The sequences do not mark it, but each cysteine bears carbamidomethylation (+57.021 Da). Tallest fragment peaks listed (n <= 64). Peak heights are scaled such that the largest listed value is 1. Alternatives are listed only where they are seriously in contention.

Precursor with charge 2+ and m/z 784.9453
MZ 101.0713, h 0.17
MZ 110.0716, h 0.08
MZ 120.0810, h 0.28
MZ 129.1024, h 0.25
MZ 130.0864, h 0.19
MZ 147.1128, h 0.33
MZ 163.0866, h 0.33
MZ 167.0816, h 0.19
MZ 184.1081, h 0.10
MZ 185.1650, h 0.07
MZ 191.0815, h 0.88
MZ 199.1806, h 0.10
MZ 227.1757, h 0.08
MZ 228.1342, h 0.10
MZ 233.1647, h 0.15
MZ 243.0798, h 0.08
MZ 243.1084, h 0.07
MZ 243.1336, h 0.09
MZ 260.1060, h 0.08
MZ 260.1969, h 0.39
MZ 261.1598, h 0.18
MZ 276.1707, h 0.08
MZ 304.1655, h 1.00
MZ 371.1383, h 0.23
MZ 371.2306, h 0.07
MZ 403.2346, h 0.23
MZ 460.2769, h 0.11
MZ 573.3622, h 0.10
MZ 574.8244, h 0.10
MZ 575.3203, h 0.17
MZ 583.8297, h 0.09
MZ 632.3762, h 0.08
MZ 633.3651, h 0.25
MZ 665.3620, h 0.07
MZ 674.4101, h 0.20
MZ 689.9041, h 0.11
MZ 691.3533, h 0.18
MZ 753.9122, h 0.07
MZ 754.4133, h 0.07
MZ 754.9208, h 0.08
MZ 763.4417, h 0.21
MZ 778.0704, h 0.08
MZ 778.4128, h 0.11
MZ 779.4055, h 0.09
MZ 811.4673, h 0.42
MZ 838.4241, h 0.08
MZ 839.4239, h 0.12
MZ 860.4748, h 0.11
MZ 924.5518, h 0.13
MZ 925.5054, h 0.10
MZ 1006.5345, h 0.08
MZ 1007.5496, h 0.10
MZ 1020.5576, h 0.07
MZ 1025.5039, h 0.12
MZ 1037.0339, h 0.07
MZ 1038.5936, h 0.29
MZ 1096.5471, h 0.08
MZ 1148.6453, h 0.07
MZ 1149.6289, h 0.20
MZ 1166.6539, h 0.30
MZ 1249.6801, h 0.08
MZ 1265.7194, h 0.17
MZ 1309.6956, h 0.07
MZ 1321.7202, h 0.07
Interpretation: (carb)-FLVQNIHTLAELK
Probability: 0.99
Explained intensity: 69%; Bonds covered: 11 of 12; Species: Homo sapiens; Precursor neutral mass: 1567.876 Da; Residues the ladder does not order: A10-E11
Marked peaks: Q immonium at 101.07; H immonium at 110.07; F immonium at 120.08; y1-H2O at 129.10; y1-NH3 at 130.09; y1 at 147.11; a1 at 163.09; b1 at 191.08; VQ internal at 228.13; QN internal at 243.11; EL internal at 243.13; y2 at 260.20; a2 at 276.17; b2 at 304.17; y3-H2O at 371.23; b3 at 403.23; y4 at 460.28; y5 at 573.36; y10-H2O^2 at 574.82; y10-NH3^2 at 575.32; y10^2 at 583.83; y11^2 at 633.37; y6 at 674.41; y12^2 at 689.90; y7 at 811.47; y8 at 924.55; y9 at 1038.59; y10-H2O at 1148.65; y10-NH3 at 1149.63; y10 at 1166.65; y11 at 1265.72; b11 at 1309.70

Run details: Biological source: Homo sapiens. Experimental condition: material: cell line; strain: SNU119. Peptides were generated by digestion with trypsin. The peptide ions were fragmented by HCD.